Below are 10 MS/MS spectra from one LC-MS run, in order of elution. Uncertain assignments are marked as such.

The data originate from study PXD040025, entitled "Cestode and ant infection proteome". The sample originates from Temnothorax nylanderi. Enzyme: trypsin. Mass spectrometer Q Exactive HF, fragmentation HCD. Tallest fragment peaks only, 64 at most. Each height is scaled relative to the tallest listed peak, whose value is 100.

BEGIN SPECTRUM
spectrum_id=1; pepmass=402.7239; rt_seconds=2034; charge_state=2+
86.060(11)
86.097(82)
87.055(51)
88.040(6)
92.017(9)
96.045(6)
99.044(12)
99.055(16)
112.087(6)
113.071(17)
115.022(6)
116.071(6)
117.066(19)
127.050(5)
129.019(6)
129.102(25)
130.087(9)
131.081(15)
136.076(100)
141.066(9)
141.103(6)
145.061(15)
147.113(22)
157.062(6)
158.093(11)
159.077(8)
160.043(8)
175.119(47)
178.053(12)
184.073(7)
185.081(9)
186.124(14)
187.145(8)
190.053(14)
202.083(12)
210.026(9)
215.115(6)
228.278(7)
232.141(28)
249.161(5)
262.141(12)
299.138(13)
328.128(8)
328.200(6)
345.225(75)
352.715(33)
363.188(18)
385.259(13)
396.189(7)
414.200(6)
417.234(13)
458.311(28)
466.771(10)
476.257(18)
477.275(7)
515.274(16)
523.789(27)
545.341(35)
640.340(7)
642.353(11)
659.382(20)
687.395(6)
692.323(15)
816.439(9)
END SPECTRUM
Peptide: GSNSILGR selected as M+1 (confident)
Elemental formula: C32H58N12O12
Calculated mass: 802.4297 Da
Intensity explained: 42%
Neutral mass: 803.433 Da (M+1 peak)
Marked peaks: 175.119 is y1, 232.141 is y2, 345.225 is y3, 458.311 is y4, 545.341 is y5, 659.382 is y6, 145.061 is b2, 158.093 is y1-17, 215.115 is y2-17, 328.200 is y3-17, 642.353 is y6-17, 127.050 is b2-18, 328.128 is b4-18, 117.066 is a2, 86.097 is imm L/I, 87.055 is imm N, 112.087 is imm R-17

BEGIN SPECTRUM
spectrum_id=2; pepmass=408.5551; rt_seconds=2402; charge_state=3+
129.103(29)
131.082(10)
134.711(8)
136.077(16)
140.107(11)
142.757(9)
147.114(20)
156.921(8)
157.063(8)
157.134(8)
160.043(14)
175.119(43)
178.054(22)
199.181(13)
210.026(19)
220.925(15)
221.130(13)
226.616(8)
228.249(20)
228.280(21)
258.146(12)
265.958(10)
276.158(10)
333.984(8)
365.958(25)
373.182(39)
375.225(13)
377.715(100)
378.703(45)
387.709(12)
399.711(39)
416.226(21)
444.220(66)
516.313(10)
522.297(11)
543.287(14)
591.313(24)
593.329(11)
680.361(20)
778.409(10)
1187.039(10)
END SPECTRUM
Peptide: RSEAVSAFVEK selected as M+1 (confident)
Elemental formula: C53H87N15O18
Calculated mass: 1221.6354 Da
Intensity explained: 32%
Neutral mass: 1222.643 Da (M+1 peak)
Marked peaks: 147.114 is y1, 276.158 is y2, 375.225 is y3, 522.297 is y4, 593.329 is y5, 680.361 is y6, 373.182 is b3, 444.220 is b4, 543.287 is b5, 129.103 is y1-18, 258.146 is y2-18, 416.226 is a4

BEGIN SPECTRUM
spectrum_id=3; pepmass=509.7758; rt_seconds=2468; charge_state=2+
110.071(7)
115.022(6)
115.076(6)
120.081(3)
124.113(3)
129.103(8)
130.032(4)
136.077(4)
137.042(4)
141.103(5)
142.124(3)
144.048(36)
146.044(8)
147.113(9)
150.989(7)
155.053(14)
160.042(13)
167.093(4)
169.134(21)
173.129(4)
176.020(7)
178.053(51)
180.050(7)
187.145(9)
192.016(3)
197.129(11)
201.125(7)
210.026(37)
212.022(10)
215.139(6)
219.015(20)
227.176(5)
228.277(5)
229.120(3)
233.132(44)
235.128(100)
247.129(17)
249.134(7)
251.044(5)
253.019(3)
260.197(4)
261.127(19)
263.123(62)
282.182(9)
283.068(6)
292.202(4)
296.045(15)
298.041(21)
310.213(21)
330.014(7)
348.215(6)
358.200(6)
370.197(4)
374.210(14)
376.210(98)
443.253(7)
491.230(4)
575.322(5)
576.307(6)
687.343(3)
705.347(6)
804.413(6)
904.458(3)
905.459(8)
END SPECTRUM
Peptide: ITVEGSGN[+0.9840]LK (likely)
Neutral mass: 1017.537 Da
Marked peaks: 147.113 is y1, 260.197 is y2, 576.307 is y6, 705.347 is y7, 804.413 is y8, 905.459 is y9, 215.139 is b2, 443.253 is b4, 129.103 is y1-18, 358.200 is y3-17, 687.343 is y7-18, 197.129 is b2-18, 187.145 is a2

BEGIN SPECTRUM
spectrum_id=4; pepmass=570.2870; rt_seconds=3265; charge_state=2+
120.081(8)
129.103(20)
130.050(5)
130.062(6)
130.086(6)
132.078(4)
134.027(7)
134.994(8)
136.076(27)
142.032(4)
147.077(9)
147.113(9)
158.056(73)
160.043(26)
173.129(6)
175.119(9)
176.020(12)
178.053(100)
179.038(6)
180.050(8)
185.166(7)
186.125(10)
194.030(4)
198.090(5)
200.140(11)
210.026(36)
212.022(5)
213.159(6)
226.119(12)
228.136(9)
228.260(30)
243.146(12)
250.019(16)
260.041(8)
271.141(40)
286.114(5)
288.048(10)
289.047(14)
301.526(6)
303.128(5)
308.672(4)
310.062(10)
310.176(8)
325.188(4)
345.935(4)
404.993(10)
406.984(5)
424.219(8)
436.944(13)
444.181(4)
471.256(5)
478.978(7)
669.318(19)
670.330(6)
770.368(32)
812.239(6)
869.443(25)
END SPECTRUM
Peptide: [+43.0058]-NIVTGSTNYK (probable)
Elemental formula: C48H78N14O18
Calculated mass: 1138.5619 Da
Intensity explained: 38%
Neutral mass: 1138.559 Da
Marked peaks: 147.113 is y1, 310.176 is y2, 424.219 is y3, 669.318 is y6, 770.368 is y7, 869.443 is y8, 158.056 is b1, 271.141 is b2, 471.256 is b4, 129.103 is y1-18, 130.086 is y1-17, 130.062 is a1, 243.146 is a2, 303.128 is int. STN, 136.076 is imm Y

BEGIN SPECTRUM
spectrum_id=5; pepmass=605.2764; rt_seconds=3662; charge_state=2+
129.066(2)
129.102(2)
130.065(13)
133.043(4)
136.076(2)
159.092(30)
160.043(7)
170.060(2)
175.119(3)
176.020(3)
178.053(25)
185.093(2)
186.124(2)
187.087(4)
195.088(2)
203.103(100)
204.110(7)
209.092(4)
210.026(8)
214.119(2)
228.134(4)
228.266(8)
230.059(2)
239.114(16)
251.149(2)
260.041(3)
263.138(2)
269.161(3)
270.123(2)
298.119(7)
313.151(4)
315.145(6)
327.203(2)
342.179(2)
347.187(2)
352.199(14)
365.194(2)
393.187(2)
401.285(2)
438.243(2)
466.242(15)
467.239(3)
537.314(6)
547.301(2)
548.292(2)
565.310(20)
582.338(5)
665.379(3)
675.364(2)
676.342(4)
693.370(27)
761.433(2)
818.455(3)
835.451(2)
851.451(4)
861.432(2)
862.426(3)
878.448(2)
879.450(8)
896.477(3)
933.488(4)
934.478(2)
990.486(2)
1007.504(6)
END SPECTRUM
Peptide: C[+57.0215]DDGSC[+57.0215]ILLR selected as M+1 (likely)
Neutral mass: 1208.538 Da (M+1 peak)
Marked peaks: 175.119 is y1, 401.285 is y3, 761.433 is y6, 818.455 is y7, 933.488 is y8, 467.239 is y8^2, 133.043 is a1

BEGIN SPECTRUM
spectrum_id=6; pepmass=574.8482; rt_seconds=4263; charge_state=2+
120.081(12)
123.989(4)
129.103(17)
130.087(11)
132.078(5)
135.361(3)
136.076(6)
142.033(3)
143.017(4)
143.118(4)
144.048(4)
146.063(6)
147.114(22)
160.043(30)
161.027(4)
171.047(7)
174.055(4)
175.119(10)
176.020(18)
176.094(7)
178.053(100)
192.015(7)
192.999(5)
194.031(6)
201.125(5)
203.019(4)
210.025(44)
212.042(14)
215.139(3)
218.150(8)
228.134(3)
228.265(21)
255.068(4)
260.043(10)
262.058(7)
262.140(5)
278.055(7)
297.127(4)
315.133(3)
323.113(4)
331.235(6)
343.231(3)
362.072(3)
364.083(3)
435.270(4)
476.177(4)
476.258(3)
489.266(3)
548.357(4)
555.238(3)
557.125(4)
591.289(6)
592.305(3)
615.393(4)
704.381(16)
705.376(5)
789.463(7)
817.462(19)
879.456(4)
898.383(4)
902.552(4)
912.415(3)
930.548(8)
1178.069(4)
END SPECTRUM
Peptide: GRTFELILAK selected as M+1 (confident)
Elemental formula: C53H90N14O14
Calculated mass: 1146.6761 Da
Intensity explained: 24%
Neutral mass: 1147.682 Da (M+1 peak)
Marked peaks: 147.114 is y1, 218.150 is y2, 331.235 is y3, 591.289 is b5, 704.381 is b6, 817.462 is b7, 930.548 is b8, 129.103 is y1-18, 130.087 is y1-17, 201.125 is y2-17, 789.463 is a7, 902.552 is a8, 120.081 is imm F

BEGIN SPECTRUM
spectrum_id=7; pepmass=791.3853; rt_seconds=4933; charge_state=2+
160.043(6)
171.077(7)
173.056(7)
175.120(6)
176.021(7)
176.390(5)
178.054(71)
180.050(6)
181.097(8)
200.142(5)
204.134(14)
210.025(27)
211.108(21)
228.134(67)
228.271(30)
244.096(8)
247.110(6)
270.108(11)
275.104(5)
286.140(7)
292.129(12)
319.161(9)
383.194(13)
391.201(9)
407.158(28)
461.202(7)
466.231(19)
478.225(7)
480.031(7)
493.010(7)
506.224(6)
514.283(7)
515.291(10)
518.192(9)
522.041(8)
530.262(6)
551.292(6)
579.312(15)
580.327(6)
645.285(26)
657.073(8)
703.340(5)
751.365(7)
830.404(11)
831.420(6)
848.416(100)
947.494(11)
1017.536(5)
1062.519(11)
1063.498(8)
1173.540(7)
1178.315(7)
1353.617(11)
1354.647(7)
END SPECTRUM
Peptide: VQYQDVPGDIFDGK selected as M+1 (confident)
Elemental formula: C71H105N17O24
Calculated mass: 1579.7518 Da
Intensity explained: 59%
Neutral mass: 1580.756 Da (M+1 peak)
Marked peaks: 204.134 is y2, 319.161 is y3, 466.231 is y4, 579.312 is y5, 751.365 is y7, 848.416 is y8, 947.494 is y9, 1062.519 is y10, 1353.617 is y12, 228.134 is b2, 391.201 is b3, 830.404 is b7, 1173.540 is y11-17, 211.108 is b2-17, 200.142 is a2, 173.056 is int. GD, 270.108 is int. PGD, 286.140 is int. GDI, 292.129 is int. QY, 383.194 is int. PGDI, 407.158 is int. YQD, 506.224 is int. YQDV, 530.262 is int. PGDIF, 645.285 is int. PGDIFD

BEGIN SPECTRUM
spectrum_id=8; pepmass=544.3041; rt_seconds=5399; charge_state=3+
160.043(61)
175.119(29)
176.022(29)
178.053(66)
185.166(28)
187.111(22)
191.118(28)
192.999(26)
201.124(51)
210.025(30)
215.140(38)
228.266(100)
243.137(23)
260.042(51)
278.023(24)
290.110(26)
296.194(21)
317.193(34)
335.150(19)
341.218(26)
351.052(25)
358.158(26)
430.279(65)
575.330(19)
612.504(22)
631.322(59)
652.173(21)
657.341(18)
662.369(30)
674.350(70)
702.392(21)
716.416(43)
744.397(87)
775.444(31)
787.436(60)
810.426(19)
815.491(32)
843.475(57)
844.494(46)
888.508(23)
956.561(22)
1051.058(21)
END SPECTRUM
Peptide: YDRPVIVLEDLAAR selected as M+1 (confident)
Elemental formula: C73H120N20O22
Calculated mass: 1628.8886 Da
Intensity explained: 26%
Neutral mass: 1629.890 Da (M+1 peak)
Marked peaks: 175.119 is y1, 317.193 is y3, 430.279 is y4, 674.350 is y6, 787.436 is y7, 631.322 is b5, 843.475 is b7, 956.561 is b8

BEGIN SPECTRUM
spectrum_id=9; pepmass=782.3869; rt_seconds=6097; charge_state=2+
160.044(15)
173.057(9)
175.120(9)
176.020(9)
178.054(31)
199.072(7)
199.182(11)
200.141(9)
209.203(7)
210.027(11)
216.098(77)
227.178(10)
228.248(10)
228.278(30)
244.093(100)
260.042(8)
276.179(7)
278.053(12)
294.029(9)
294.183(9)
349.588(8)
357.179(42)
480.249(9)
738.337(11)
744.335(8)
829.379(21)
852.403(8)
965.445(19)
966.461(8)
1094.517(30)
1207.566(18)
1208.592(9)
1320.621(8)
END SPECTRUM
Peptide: [+57.0215]-DALIENLEEADFK (probable) or D[+57.0215]ALIENLEEADFK (unlikely)
Same sequence; the site is what is uncertain.
Elemental formula: C68H106N16O26
Calculated mass: 1562.7464 Da
Intensity explained: 59%
Neutral mass: 1562.759 Da
Marked peaks under the best match: 294.183 is y2, 480.249 is y4, 738.337 is y6, 965.445 is y8, 1094.517 is y9, 1207.566 is y10, 173.057 is b1, 244.093 is b2, 357.179 is b3, 216.098 is a2, 199.182 is int. LI-28, 227.178 is int. LI

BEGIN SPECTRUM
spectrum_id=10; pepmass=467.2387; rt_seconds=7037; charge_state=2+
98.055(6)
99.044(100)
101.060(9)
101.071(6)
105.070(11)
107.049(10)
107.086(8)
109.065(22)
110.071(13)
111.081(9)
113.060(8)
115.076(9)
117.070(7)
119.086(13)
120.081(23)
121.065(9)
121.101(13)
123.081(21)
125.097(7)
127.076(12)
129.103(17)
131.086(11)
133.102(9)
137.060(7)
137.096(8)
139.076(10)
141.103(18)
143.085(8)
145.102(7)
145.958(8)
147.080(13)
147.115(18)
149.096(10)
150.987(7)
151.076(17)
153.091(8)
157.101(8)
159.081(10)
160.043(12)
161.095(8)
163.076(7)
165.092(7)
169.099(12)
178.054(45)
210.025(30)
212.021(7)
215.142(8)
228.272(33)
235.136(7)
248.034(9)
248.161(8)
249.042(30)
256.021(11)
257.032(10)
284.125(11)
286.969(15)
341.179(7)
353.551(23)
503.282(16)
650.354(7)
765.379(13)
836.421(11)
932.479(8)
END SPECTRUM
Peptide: PADFPASTK (probable)
Elemental formula: C42H64N10O14
Calculated mass: 932.4603 Da
Intensity explained: 18%
Neutral mass: 932.463 Da
Marked peaks: 147.115 is y1, 248.161 is y2, 503.282 is y5, 650.354 is y6, 765.379 is y7, 836.421 is y8, 169.099 is b2, 284.125 is b3, 129.103 is y1-18, 141.103 is a2, 120.081 is imm F